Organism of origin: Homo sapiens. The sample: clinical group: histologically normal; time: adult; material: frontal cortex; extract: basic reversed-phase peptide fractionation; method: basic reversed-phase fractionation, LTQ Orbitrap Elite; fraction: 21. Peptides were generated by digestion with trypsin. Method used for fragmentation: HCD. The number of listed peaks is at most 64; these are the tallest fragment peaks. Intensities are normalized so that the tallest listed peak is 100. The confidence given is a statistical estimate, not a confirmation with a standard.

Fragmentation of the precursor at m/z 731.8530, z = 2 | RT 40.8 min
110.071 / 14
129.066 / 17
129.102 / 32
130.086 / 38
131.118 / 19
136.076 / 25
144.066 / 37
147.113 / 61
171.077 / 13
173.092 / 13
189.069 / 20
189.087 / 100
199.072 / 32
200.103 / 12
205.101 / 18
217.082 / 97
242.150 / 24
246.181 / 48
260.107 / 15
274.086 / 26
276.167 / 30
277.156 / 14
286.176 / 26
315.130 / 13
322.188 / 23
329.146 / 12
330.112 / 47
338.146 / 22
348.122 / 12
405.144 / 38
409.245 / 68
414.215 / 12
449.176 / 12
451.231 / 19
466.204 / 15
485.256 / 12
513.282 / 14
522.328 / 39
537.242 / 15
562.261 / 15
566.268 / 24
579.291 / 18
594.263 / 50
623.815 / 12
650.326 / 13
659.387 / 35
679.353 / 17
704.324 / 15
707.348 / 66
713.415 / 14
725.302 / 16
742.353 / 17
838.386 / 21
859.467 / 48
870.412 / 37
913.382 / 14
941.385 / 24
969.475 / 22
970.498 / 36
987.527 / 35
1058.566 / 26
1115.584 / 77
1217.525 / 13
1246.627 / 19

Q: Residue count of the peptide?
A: 13 amino acid residues.

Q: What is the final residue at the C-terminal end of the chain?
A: The residue is lysine (K).

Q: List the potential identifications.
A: N(+0.98)TMGAQEAHIYVK [99%]

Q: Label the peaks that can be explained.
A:
ion	m/z
imm(H)	110.071
internal GA	129.066
y1-H2O	129.102
y1-NH3	130.086
imm(Y)	136.076
y1	147.113
internal MG	189.069
a2	189.087
b2-H2O	199.072
internal AQ	200.103
b2	217.082
y2	246.181
internal MGA	260.107
internal IY	277.156
internal AHI	322.188
internal AQE	329.146
b3-H2O	330.112
internal EAH	338.146
b3	348.122
b4	405.144
y3	409.245
internal HIY	414.215
internal EAHI	451.231
internal QEAH	466.204
internal HIYV	513.282
y4	522.328
y11++	623.815
y5	659.387
y7	859.467
a9	913.382
b9	941.385
y8-NH3	970.498
y8	987.527
y9	1058.566
y10	1115.584
b11	1217.525
y11	1246.627